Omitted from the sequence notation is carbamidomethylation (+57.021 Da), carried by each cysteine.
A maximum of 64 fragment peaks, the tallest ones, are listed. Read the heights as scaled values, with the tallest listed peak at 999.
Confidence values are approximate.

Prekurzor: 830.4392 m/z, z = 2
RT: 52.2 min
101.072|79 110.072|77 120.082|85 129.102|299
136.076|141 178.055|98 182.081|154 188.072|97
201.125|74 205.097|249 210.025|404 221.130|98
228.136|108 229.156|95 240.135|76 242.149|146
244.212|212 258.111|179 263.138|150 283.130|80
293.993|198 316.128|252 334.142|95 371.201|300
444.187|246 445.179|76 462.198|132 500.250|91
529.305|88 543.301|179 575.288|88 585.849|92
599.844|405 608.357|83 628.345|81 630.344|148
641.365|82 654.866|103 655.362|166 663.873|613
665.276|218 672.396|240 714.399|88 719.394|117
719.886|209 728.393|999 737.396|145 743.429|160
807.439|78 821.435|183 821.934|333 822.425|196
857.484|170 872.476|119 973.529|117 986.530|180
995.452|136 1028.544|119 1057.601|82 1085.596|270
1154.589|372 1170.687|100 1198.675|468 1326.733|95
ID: RVDEKTKEVIQEW
Match confidence: 65%
Alternative assignments: RVDEKTKEVLQEW (confidence 30%)
Measured neutral mass: 1658.864 Da
Annotation (top candidate): 205.097 y(1); 334.142 y(2); 462.198 y(3); 575.288 y(4); 371.201 b(3); 500.250 b(4); 628.345 b(5); 857.484 b(7); 986.530 b(8); 1085.596 b(9); 543.301 b(9)²⁺; 1198.675 b(10); 599.844 b(10)²⁺; 1326.733 b(11); 663.873 b(11)²⁺; 728.393 b(12)²⁺; 316.128 y(2)-H2O; 444.187 y(3)-H2O; 445.179 y(3)-NH3; 654.866 b(11)-H2O²⁺; 655.362 b(11)-NH3²⁺; 719.394 b(12)-H2O²⁺; 719.886 b(12)-NH3²⁺; 1057.601 a(9); 1170.687 a(10); 821.435 precursor-H2O²⁺; 821.934 precursor-NH3²⁺; 242.149 internal IQ; 258.111 internal QE; 101.072 Q immonium

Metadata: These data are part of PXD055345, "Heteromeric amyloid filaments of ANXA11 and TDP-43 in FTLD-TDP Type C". The sample comes from Homo sapiens. Sample details: material: prefrontal cortex, sarkosyl-insoluble filament extract; clinical group: FTLD-TDP type C; extract: sarkosyl-insoluble, chymotrypsin digest; fraction: 1. The peptides result from digestion with chymotrypsin. Instrument used: Q Exactive Plus. Fragmentation used: HCD.